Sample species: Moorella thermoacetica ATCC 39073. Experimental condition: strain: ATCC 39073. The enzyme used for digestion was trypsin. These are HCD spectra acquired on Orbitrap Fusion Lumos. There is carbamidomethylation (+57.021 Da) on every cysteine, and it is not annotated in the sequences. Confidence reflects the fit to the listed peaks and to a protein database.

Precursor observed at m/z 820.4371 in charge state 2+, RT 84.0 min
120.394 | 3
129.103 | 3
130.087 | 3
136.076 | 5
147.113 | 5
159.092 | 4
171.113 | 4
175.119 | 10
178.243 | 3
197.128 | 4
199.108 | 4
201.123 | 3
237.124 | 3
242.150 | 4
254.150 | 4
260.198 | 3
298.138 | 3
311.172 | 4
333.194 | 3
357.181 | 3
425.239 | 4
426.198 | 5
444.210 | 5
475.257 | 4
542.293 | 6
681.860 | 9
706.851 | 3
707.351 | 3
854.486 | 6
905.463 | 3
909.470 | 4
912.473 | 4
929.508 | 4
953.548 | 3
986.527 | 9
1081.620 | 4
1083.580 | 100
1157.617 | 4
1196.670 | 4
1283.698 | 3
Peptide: AGLDSLPGGGAEILVDR [very likely, 90%]
PTMs: none | Molecular formula: C70H118N20O25 | Theoretical neutral mass: 1638.8577 Da | Cleavages seen: 7 of 16 | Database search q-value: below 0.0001 | Neutral mass: 1638.860 Da
Peak labels: y_11 (1083.58), y_1 (175.12), y_10 (986.53), y_11^2+ (542.29), b_5 (444.21), b_5-18 (426.20), internal-GL (171.11), b_3 (242.15), y_9-17 (912.47), y_9 (929.51), y_12 (1196.67), b_4 (357.18), y_13 (1283.70), internal-SL (201.12)